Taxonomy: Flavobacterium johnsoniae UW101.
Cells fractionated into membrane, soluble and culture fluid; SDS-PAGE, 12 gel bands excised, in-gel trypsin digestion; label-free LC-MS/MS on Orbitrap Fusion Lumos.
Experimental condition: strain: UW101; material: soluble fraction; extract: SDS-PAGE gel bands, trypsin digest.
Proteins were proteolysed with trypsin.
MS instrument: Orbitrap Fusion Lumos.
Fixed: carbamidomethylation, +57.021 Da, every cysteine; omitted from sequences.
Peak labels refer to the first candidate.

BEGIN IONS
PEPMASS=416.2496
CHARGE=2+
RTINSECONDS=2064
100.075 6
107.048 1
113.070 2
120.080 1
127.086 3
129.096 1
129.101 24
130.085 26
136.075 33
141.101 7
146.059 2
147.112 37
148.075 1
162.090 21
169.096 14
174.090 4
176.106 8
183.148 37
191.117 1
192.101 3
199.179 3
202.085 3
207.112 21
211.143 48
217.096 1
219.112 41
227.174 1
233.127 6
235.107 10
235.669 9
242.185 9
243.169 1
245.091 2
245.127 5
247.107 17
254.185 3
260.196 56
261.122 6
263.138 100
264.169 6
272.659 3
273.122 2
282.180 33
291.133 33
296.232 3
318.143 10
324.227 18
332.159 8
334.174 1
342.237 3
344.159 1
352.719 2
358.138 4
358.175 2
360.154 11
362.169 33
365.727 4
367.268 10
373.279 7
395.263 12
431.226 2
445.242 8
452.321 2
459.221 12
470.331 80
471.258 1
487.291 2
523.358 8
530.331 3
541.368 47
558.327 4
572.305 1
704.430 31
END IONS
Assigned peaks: 147.112 y1 +K, 260.196 y2 +I, 373.279 y3 +I, 470.331 y4 +P, 235.669 y4²⁺, 541.368 y5 +A, 704.430 y6 +Y, 352.719 y6²⁺, 291.133 b2 +(+26.02)-TY, 362.169 b3 +A, 459.221 b4 +P, 572.305 b5 +I, 129.101 y1-H2O, 130.085 y1-NH3, 242.185 y2-H2O, 243.169 y2-NH3, 452.321 y4-H2O, 273.122 b2-H2O, 344.159 b3-H2O, 100.075 a1, 263.138 a2, 334.174 a3, 431.226 a4, 141.101 internal AP-CO, 169.096 internal AP, 183.148 internal PI-CO, 199.179 internal II-CO, 207.112 internal YA-CO, 211.143 internal PI, 227.174 internal II, 235.107 internal YA, 282.180 internal API, 324.227 internal PII, 332.159 internal YAP, 395.263 internal APII, 445.242 internal YAPI, 136.075 Imm-Y
Suggested sequence: (+26.02)-TYAPIIK
Estimated confidence: fairly high, 85%
Calculated mass: 830.4902 Da
Precursor error: -6.7 ppm
Matched intensity: 79%
Backbone bonds with an ion: 6 of 6
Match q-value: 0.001
Organism: Flavobacterium johnsoniae
Order taken from the database: none